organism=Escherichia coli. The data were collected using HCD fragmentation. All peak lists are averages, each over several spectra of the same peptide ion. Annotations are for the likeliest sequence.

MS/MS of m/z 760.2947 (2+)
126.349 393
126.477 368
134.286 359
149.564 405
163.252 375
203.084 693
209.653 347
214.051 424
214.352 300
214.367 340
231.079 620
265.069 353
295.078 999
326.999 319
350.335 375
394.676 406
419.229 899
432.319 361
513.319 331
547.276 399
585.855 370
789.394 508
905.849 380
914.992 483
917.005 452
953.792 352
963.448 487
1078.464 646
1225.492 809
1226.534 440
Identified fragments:
b2-CH4SO: 231.08
b2: 295.08
y4: 419.23
y5: 547.28
y7: 789.39
y9: 963.45
y10: 1078.46
y11: 1225.49
Top hit: M[Oxidation]M[Oxidation]M[Oxidation]DSSNQQSNAK
Probability correct: 99%
Not ruled out: none
Elemental formula: C55H94N18O26S3; Share of listed intensity explained: 38%; From protein: Methyl-accepting chemotaxis protein II (tar, P07017); Protein positions: 74-86; Organism: Escherichia coli